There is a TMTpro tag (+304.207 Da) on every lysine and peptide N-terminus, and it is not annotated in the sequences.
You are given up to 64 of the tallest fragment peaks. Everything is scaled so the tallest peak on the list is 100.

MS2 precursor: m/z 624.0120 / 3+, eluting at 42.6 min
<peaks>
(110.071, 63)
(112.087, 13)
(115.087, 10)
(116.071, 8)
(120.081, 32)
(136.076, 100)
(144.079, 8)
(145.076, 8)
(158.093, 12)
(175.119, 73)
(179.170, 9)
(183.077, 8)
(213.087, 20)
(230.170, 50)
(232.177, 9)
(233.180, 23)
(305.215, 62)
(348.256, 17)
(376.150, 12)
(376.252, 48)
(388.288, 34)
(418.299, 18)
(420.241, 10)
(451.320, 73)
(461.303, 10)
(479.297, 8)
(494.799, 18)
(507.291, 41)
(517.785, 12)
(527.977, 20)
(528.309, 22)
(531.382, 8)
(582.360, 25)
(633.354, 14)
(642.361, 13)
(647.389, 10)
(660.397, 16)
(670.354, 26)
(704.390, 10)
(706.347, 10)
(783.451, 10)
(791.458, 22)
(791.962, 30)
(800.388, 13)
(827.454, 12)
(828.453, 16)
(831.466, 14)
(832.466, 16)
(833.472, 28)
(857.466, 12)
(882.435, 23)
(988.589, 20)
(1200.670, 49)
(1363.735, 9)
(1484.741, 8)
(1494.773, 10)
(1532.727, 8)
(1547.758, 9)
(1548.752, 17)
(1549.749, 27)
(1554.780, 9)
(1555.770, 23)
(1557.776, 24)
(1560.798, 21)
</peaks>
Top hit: AMYPDYFAKR
ID confidence: 0.99
Error: +2.0 ppm | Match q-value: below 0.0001 | From protein: NADH dehydrogenase [ubiquinone] 1 beta subcomplex subunit 9 (NDUFB9, Q9Y6M9) | Position in protein: 113-122 | Neutral mass: 1869.014 Da | Order not shown by the fragments: P4-D5, Y6-K9
What each peak is:
Imm-Y 136.076
y1 175.119
cleaved tag 305.215
y7 1200.670
b1 376.252
b2 507.291
Imm-F 120.081
b3 670.354
b5 882.435
y5 988.589
y5^2 494.799
a1 348.256
Imm-R-NH3 112.087
a3 642.361
internal YPD 376.150
y1-NH3 158.093
y9 1494.773
y8 1363.735
a2 479.297

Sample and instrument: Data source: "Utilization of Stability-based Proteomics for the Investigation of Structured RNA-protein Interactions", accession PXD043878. The sample was taken from Homo sapiens. Sample details: strain: LNCaP; material: nuclear lysate. Enzyme: trypsin. Fragmentation was carried out by HCD, with Orbitrap Exploris 480 as the instrument.